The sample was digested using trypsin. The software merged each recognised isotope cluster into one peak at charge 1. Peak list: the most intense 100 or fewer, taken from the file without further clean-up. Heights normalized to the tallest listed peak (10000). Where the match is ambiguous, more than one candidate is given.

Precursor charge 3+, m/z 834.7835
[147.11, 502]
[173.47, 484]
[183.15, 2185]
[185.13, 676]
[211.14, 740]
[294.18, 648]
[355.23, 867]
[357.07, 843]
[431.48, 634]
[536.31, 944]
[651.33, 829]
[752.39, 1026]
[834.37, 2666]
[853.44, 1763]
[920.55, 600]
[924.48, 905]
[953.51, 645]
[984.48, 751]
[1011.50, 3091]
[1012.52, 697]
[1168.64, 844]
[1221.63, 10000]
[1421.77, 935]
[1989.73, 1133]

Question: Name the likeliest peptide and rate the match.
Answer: LALGLGDALEQSLPLSATTN[Deamidated]EIFK, probability 98%

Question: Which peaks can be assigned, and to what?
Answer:
mz,ion
147.11,y1
185.13,b2
294.18,y2
355.23,b4
536.31,y4
651.33,y5
752.39,y6
853.44,y7
924.48,y8
953.51,b10
1011.50,y9
1168.64,b12
1221.63,y11
1421.77,y13